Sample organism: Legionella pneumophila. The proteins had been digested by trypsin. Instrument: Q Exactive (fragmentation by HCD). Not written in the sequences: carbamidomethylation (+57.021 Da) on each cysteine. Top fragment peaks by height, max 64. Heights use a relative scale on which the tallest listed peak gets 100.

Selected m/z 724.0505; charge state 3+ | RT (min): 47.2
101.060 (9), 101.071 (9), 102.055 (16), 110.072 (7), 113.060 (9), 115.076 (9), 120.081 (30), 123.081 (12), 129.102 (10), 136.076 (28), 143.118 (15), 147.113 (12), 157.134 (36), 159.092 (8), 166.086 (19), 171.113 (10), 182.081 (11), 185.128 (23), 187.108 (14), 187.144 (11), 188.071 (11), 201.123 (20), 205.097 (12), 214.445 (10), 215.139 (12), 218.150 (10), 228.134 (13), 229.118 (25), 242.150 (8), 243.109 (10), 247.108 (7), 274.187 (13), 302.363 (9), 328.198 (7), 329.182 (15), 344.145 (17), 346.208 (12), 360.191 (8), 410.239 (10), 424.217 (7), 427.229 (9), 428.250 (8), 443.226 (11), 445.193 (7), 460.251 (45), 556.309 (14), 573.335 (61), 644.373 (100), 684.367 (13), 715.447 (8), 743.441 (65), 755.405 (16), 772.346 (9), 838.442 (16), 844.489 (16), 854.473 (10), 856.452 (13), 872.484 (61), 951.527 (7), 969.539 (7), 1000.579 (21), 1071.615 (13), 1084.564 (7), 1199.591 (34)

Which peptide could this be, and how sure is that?
AIGSVQQATLDDVEVALNQAK
Probability: 99%

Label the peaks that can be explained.
101.071 Q immonium | 102.055 E immonium | 129.102 y1-H2O | 143.118 internal IG-CO | 147.113 y1 | 157.134 a2 | 171.113 internal IG | 185.128 b2 | 187.108 internal SV | 187.144 internal TL-CO | 201.123 y2-NH3 | 215.139 internal TL | 218.150 y2 | 228.134 internal VQ | 229.118 internal LD | 242.150 b3 | 243.109 internal NQ | 328.198 y3-H2O | 329.182 b4 | 344.145 internal LDD | 346.208 y3 | 410.239 b5-H2O | 427.229 internal VQQA | 428.250 b5 | 443.226 y4-NH3 | 445.193 internal TLDD | 460.251 y4 | 556.309 b6 | 573.335 y5 | 644.373 y6 | 684.367 b7 | 743.441 y7 | 755.405 b8 | 838.442 b9-H2O | 854.473 y8-H2O | 856.452 b9 | 872.484 y8 | 951.527 b10-H2O | 969.539 b10 | 1084.564 b11 | 1199.591 b12

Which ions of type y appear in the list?
y1, y2, y3, y4, y5, y6, y7 and y8.

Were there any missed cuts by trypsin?
No missed cleavages.

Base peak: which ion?
Ion: y6. m/z: 644.373. Corresponds to the last 6 residues (ALNQAK), charge 1+.